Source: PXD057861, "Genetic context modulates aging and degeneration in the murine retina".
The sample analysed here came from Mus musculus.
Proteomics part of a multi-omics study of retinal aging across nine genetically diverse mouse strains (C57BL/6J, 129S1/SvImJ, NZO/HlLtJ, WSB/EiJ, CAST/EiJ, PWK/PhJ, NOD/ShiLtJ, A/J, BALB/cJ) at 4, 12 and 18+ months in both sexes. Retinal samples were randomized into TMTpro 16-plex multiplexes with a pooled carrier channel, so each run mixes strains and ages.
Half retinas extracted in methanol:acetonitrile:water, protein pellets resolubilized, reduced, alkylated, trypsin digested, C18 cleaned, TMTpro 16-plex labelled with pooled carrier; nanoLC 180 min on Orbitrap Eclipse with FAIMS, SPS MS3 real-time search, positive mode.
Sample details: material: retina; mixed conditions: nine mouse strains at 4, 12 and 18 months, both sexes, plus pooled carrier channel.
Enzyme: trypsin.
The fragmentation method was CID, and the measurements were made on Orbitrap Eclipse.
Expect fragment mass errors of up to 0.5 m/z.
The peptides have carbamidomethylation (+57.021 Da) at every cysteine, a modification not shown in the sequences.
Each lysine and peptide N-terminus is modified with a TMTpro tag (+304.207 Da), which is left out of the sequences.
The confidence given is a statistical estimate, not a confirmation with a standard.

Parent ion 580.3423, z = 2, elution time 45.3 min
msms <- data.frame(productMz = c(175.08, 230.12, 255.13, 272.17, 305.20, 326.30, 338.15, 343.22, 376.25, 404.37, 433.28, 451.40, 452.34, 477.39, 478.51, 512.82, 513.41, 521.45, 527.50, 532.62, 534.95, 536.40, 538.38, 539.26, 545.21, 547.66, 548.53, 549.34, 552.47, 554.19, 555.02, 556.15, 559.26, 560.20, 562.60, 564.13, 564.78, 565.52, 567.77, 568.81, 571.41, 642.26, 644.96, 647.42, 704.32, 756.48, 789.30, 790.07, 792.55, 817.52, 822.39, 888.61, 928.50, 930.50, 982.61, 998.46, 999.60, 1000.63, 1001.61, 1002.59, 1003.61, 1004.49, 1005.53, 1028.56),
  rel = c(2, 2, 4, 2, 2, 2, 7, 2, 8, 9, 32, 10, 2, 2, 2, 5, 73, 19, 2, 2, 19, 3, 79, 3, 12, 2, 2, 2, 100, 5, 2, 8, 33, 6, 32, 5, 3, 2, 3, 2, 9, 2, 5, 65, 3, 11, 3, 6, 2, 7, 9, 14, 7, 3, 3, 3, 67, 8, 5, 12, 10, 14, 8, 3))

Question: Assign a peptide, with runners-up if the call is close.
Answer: VQDGIAPR - almost certain

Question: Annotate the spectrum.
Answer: y2-NH3 = 255.13; y2 = 272.17; y3-NH3 = 326.30; b1 = 404.37; y5 = 513.41; prec-H2O^2 = 571.41; b3 = 647.42; b4 = 704.32; y7 = 756.48; b5 = 817.52; b6 = 888.61

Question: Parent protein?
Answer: Ubiquitin carboxyl-terminal hydrolase 5 (Usp5, P56399), residues 408 to 415.